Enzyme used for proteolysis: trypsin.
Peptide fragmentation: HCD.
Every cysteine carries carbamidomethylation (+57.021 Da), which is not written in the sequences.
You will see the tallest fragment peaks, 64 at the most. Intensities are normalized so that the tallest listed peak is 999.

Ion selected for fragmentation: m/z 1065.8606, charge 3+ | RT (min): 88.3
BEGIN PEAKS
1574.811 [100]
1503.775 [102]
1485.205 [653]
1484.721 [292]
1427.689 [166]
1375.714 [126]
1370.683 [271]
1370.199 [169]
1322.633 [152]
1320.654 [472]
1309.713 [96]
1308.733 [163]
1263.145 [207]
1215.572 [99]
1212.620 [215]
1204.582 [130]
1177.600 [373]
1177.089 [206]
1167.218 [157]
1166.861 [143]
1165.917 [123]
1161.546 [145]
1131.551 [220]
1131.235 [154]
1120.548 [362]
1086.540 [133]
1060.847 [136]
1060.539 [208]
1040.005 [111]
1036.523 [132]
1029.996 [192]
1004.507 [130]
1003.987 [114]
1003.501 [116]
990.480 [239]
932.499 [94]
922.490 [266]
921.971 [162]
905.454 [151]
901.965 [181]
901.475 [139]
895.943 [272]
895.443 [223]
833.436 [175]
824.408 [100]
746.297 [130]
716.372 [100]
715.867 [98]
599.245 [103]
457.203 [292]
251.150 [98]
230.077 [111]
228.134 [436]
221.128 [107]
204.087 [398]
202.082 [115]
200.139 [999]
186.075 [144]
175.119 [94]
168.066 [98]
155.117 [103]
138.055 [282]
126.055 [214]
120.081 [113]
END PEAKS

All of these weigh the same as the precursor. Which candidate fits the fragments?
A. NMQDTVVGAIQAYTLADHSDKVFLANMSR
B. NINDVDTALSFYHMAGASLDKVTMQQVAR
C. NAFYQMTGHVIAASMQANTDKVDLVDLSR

B, peptide NINDVDTALSFYHMAGASLDKVTMQQVAR. A count of matched b and y ions gives 2 for A, 18 for B and 1 for C.

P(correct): 0.99
Annotated peaks:
a2: 200.139
y24++: 1320.654
b2: 228.134
y21++ iso1: 1177.600
y20++: 1120.548
b4: 457.203
y27++: 1484.721
y22++: 1212.620
y23++: 1263.145
y21++: 1177.089
y7: 833.436
y25++: 1370.199
y26++: 1427.689
y17++: 921.971
y12: 1375.714
y18++: 1003.501
imm F: 120.081
y14: 1503.775
y15: 1574.811
y8: 932.499
y1: 175.119